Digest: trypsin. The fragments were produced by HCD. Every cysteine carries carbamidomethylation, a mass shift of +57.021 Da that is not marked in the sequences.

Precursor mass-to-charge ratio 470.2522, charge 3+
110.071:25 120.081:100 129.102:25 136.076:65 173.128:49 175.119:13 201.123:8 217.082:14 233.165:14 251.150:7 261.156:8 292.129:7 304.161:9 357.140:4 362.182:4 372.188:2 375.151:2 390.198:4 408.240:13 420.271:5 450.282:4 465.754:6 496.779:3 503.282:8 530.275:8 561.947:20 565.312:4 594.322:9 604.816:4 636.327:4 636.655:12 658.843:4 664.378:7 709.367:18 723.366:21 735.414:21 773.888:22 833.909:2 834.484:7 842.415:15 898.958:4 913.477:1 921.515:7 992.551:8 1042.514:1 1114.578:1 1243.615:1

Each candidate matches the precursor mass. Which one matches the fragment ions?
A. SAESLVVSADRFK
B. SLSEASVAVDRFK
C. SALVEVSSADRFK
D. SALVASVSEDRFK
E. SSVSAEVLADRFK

Selected: B, SLSEASVAVDRFK. For the b and y ions, the match counts are 5 for A, 10 for B, 3 for C, 2 for D and 2 for E.

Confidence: 99%
Peak assignments:
Imm-F: 120.081
a2+: 173.128
y1-H2O+: 129.102
y6+: 735.414
b2+: 201.123
y9+: 992.551
y5+: 664.378
y8+: 921.515
y7+: 834.484
y4+: 565.312
y11++: 604.816
y3+: 450.282
y9++: 496.779
internal SEAS: 375.151